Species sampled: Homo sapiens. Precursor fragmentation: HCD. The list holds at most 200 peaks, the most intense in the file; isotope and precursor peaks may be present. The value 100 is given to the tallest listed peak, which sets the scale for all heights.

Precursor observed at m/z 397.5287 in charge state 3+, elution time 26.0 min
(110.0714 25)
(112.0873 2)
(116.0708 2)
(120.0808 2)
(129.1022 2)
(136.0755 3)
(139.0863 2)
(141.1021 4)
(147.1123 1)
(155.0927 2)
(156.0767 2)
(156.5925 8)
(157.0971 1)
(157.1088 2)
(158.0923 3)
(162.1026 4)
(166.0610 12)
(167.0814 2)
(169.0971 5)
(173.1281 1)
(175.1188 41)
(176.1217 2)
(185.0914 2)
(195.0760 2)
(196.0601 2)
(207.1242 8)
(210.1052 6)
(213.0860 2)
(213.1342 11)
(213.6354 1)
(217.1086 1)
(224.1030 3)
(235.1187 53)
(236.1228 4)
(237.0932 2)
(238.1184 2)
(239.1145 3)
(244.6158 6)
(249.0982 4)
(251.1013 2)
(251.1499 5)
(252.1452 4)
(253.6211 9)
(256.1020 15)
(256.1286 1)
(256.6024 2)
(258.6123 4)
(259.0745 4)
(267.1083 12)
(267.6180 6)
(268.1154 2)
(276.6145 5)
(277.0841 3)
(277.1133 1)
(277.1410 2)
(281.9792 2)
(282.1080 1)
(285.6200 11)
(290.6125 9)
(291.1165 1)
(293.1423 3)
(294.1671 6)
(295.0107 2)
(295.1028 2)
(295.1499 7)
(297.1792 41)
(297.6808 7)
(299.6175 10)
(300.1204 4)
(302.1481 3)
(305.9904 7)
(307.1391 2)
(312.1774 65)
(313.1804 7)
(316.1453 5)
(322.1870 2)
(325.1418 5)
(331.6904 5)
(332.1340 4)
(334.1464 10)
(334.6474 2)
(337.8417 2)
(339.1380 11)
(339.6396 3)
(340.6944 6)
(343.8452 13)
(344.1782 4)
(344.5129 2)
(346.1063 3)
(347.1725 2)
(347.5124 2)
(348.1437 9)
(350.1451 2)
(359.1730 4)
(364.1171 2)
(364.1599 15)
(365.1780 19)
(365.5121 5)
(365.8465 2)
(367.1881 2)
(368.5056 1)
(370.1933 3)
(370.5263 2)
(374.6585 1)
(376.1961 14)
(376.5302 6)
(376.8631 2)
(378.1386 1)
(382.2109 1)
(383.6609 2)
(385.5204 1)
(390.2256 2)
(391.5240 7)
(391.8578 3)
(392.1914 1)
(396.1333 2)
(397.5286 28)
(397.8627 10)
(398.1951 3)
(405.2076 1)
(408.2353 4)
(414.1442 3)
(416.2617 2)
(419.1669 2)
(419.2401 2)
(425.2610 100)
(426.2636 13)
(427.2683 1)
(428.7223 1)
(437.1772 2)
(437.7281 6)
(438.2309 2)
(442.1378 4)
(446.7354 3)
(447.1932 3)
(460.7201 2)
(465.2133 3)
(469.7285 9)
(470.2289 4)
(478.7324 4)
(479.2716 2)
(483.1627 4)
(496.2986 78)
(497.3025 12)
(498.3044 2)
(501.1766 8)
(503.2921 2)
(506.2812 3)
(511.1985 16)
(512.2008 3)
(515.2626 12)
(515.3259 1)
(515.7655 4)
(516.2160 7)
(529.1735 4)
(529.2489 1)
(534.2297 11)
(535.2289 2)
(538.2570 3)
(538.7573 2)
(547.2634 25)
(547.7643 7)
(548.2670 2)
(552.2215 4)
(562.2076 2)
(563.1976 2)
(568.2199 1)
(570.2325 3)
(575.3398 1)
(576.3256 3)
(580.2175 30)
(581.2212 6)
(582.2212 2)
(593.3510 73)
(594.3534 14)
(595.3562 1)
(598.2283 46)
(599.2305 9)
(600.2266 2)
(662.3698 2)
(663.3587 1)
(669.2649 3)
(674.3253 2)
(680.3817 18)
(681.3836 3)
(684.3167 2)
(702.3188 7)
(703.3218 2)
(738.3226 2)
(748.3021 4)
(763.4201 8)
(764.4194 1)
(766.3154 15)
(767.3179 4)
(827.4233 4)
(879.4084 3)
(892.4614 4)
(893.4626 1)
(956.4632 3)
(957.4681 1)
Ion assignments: imm(H) (110.0714) | imm(R-NH3) (112.0873) | int(PA-CO) (141.1021) | y2(2+) (156.5925) | int(SP-CO) (157.0971) | y1-H2O (157.1088) | y1-NH3 (158.0923) | int(SP-H2O) (167.0814) | int(PA) (169.0971) | y1 (175.1188) | y1+i (176.1217) | int(SP) (185.0914) | a2 (207.1242) | y3(2+) (213.1342) | y3(2+)+i (213.6354) | b2-H2O (217.1086) | b2 (235.1187) | b2+i (236.1228) | int(SPA-H2O) (238.1184) | int(HE-CO) (239.1145) | int(HE-H2O) (249.0982) | int(LH) (251.1499) | b4(2+) (256.1020) | int(SPA) (256.1286) | b4(2+)+i (256.6024) | int(EM(ox)-H2O) (259.0745) | int(HE) (267.1083) | int(EM(ox)) (277.0841) | b5-H2O(2+) (290.6125) | b5-H2O(2+)+i (291.1165) | y2-H2O (294.1671) | y2-NH3 (295.1499) | y5(2+) (297.1792) | y5(2+)+i (297.6808) | b5(2+) (299.6175) | b5(2+)+i (300.1204) | y2 (312.1774) | y2+i (313.1804) | int(ALH) (322.1870) | y6-H2O(2+) (331.6904) | b6-H2O(2+) (339.1380) | b6-H2O(2+)+i (339.6396) | y6(2+) (340.6944) | int(EM(ox)S-H2O) (346.1063) | b6(2+) (348.1437) | int(EM(ox)S) (364.1171) | b3 (364.1599) | y9(3+) (365.1780) | y9(3+)+i (365.5121) | y9(3+)+2i (365.8465) | b7-H2O(2+) (374.6585) | parent-CH4SO(3+) (376.1961) | parent-CH4SO(3+)+i (376.5302) | parent-CH4SO(3+)+2i (376.8631) | b7(2+) (383.6609) | parent-H2O(3+) (391.5240) | parent-H2O(3+)+i (391.8578) | parent-H2O(3+)+2i (392.1914) | int(HEM(ox)-H2O) (396.1333) | parent(3+) (397.5286) | parent(3+)+i (397.8627) | parent(3+)+2i (398.1951) | y7-H2O(2+) (405.2076) | y3-NH3 (408.2353) | int(HEM(ox)) (414.1442) | int(PALH) (419.2401) | y3 (425.2610) | y3+i (426.2636) | y3+2i (427.2683) | y8-CH4SO(2+) (446.7354) | y8-H2O(2+) (469.7285) | y8-H2O(2+)+i (470.2289) | y8(2+) (478.7324) | y4-NH3 (479.2716) | y4 (496.2986) | y4+i (497.3025) | y4+2i (498.3044) | int(HEM(ox)S) (501.1766) | b4 (511.1985) | b4+i (512.2008) | y9-CH4SO(2+) (515.2626) | y9-CH4SO(2+)+i (515.7655) | b5-CH4SO (534.2297) | b5-CH4SO+i (535.2289) | y9-H2O(2+) (538.2570) | y9-H2O(2+)+i (538.7573) | y9(2+) (547.2634) | y9(2+)+i (547.7643) | y9(2+)+2i (548.2670) | a5 (570.2325) | y5-NH3 (576.3256) | b5-H2O (580.2175) | b5-H2O+i (581.2212) | b5-H2O+2i (582.2212) | y5 (593.3510) | y5+i (594.3534) | y5+2i (595.3562) | b5 (598.2283) | b5+i (599.2305) | y6-H2O (662.3698) | y6-NH3 (663.3587) | y6 (680.3817) | y6+i (681.3836) | b7-CH4SO (702.3188) | b7-CH4SO+i (703.3218) | a7 (738.3226) | b7-H2O (748.3021) | y7-CH4SO (763.4201) | y7-CH4SO+i (764.4194) | b7 (766.3154) | b7+i (767.3179) | y7 (827.4233) | b8 (879.4084) | y8-CH4SO (892.4614) | y8-CH4SO+i (893.4626) | y8 (956.4632) | y8+i (957.4681)
Peptide: PHEM(ox)SPALHR
Probability: 99%
Error: -1.6 ppm | Matched intensity: 82% | Protein: GTP-binding protein Rhes (RASD2, Q96D21) | Location: 193-202 | Measured neutral mass: 1189.564 Da | Order not shown by the fragments: none